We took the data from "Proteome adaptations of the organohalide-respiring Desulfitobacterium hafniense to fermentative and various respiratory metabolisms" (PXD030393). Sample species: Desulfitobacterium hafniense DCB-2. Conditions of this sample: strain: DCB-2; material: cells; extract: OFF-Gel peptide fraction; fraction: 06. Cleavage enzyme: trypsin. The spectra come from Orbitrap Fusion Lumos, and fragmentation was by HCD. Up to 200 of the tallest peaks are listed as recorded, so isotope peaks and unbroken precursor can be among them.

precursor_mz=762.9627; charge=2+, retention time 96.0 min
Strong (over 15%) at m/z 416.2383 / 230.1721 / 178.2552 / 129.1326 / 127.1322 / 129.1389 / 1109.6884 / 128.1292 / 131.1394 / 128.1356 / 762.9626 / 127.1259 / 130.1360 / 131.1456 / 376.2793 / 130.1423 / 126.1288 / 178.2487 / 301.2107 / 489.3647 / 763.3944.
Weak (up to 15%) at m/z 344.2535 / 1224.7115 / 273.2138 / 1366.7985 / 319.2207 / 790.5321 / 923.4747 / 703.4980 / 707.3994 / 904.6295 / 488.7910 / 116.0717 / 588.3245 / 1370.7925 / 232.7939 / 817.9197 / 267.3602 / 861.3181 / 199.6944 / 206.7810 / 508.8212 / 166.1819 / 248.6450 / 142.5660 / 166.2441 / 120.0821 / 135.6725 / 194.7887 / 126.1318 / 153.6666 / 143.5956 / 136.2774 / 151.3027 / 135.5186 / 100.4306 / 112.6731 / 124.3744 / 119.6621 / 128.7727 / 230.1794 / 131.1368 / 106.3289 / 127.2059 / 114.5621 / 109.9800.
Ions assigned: 120.0821 F immonium, 126.1288 reporter, 126.1318 reporter, 127.1259 reporter, 127.1322 reporter, 128.1292 reporter, 128.1356 reporter, 129.1326 reporter, 129.1389 reporter, 130.1360 reporter, 130.1423 reporter, 131.1368 reporter, 131.1394 reporter, 131.1456 reporter, 230.1721 tag ion, 273.2138 a1, 301.2107 b1, 376.2793 y1, 416.2383 b2, 489.3647 y2, 588.3245 b4, 703.4980 y4, 762.9626 p 2+, 790.5321 y5, 923.4747 b7, 1109.6884 y8, 1224.7115 y9
Candidate sequences: {"[TMT6plex]-AN[Deamidated]ATFSTLIK[TMT6plex]": "99%"}
Mods: a TMT 6/10/11-plex tag on the N-terminus, deamidation on N2 and a TMT 6/10/11-plex tag on K10
Molecular formula: C64[13C]8H119N13[15N]2O20
Error: +9.4 ppm
Explained intensity: 74%
Backbone bonds with an ion: 8 of 9
Protein match: FAD linked oxidase domain protein (Dhaf_4383, B8FVI6)
Taxon: Desulfitobacterium hafniense
Measured neutral mass: 1523.911 Da
Order taken from the database: A3-T4